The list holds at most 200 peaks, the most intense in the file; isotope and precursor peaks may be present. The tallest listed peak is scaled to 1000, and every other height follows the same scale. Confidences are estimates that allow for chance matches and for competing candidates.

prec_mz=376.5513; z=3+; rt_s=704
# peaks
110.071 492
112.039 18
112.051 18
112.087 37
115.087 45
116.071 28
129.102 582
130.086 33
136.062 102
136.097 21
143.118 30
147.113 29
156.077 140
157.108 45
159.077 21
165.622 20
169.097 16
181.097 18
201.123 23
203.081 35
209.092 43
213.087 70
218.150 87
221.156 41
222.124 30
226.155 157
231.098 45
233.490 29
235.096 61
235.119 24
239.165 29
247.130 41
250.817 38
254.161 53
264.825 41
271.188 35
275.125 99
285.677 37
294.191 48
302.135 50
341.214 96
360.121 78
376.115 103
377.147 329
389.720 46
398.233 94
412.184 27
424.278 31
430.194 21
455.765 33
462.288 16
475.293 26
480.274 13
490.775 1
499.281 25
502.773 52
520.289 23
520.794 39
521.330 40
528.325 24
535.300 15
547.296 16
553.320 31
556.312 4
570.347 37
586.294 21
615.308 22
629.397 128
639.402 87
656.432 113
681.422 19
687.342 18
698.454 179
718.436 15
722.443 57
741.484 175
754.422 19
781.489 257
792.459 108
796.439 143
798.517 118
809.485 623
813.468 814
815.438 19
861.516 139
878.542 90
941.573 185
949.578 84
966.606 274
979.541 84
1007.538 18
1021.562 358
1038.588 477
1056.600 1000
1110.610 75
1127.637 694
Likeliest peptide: RRKTRQPDA - very high
Chemical formula: C45H82N20O14 | Theoretical neutral mass: 1126.6319 Da | Precursor mass error: +0.1 ppm | Share of listed intensity explained: 27% | Backbone bonds with an ion: 7 of 8 | From protein: DNA replication licensing factor MCM3 (MCM3, P25205) | Location: 691-699 | Species: Homo sapiens | Order taken from the database: none
Fragment annotation: 112.087 -> imm(R-NH3) | 157.108 -> b2²⁺ | 221.156 -> b3²⁺ | 302.135 -> y3 | 341.214 -> b5-NH3²⁺ | 412.184 -> y4-H2O | 424.278 -> b3-NH3 | 430.194 -> y4 | 462.288 -> b7²⁺ | 586.294 -> y5 | 681.422 -> b5-NH3 | 687.342 -> y6 | 698.454 -> b5 | 809.485 -> b6-NH3 | 815.438 -> y7 | 1021.562 -> b8-NH3 | 1038.588 -> b8 | 1127.637 -> parent

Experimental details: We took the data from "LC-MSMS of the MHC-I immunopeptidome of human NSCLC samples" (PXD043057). Sample origin: Homo sapiens. Experimental condition: material: lung tumor tissue; clinical group: non-small cell lung carcinoma; extract: MHC class I immunoprecipitation (W6/32), eluted peptides. The peptides were not produced by a protease digestion step. The spectra were recorded on orbitrap.